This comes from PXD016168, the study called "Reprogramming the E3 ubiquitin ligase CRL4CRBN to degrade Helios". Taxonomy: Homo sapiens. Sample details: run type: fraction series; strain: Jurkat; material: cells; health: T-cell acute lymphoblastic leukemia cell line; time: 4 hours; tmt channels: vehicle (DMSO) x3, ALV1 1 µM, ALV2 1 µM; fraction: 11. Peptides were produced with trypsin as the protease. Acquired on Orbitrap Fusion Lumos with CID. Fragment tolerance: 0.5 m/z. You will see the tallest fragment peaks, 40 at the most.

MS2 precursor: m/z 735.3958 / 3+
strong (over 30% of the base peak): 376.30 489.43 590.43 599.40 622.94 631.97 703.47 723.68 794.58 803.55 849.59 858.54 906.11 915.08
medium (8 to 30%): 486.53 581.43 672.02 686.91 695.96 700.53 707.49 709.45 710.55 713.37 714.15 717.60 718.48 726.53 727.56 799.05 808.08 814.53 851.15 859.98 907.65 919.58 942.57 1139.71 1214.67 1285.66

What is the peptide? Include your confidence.
TAAELLQSQGSQAGGSQTLK[+229.1629] (near certain)

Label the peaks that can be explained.
376.30 y1; 489.43 y2; 590.43 y3; 718.48 y4; 919.58 y7; 631.97 y11++; 695.96 y12++; 803.55 y14++; 859.98 y15++; 599.40 b6; 814.53 b8; 942.57 b9; 1214.67 b12; 1285.66 b13; 672.02 b14++; 808.08 b17++; 858.54 b18++; 915.08 b19++; 686.91 y12-H2O++; 794.58 y14-H2O++; 851.15 y15-H2O++; 907.65 y16-H2O++; 581.43 b6-H2O; 709.45 b7-H2O; 799.05 b17-H2O++; 849.59 b18-H2O++; 906.11 b19-H2O++; 700.53 b15++ or y4-H2O; 710.55 b7-H2O iso1

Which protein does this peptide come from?
Septin-6 (SEPTIN6, Q14141), residues 401 to 420.

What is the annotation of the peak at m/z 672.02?
m/z 672.02, ion b14++, the first 14 residues (TAAELLQSQGSQAG), charge 2+.

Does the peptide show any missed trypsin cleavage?
No site was missed.